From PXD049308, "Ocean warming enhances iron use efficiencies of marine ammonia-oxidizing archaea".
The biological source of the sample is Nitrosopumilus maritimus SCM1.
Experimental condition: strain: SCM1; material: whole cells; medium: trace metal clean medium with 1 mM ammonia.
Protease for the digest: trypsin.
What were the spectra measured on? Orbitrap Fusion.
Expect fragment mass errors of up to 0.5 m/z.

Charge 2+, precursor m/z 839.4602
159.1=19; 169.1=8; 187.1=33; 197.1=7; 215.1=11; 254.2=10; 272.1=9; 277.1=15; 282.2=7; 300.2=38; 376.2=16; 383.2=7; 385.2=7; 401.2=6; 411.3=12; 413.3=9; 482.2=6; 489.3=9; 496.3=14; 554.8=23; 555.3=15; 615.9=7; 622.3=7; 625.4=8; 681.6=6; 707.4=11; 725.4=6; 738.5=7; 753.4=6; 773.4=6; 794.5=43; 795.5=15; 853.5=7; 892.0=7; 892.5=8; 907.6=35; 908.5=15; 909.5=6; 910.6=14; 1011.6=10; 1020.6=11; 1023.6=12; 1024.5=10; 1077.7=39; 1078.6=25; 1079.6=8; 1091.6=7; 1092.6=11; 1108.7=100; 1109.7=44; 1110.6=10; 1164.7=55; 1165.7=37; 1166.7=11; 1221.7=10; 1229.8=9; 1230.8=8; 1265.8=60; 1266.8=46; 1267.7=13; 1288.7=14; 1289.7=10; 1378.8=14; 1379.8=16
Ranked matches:
1) EGILTSGLISSMLGTAK [99%]
PTMs: none
Monoisotopic mass: 1676.9019 Da
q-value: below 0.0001
Protein match: Phosphoglucomutase/phosphomannomutase alpha/beta/alpha domain I (Nmar_1447, A9A3T1)
Position in protein: 315-331
Protein's organism: Nitrosopumilus maritimus
Precursor neutral mass: 1676.906 Da
Order not fixed by the main ion series: E1-G2, S11-M12, G14-K17
Labelled peaks: 376.2 (y4+) | 489.3 (y5+ +L) | 707.4 (y7+ +SM) | 794.5 (y8+ +S) | 907.6 (y9+ +I) | 1020.6 (y10+ +L) | 1077.7 (y11+ +G) | 1164.7 (y12+ +S) | 1265.8 (y13+ +T) | 1378.8 (y14+ +L) | 187.1 (b2+ +EG) | 300.2 (b3+ +I) | 413.3 (b4+ +L) | 169.1 (b2-H2O+) | 282.2 (b3-H2O+) | 496.3 (b5-H2O+) | 753.4 (b8-H2O+) | 159.1 (a2+) | 272.1 (a3+) | 385.2 (a4+) | 795.5 (y8+ 13C) | 908.5 (y9+ 13C) | 1078.6 (y11+ 13C) | 1165.7 (y12+ 13C) | 1266.8 (y13+ 13C)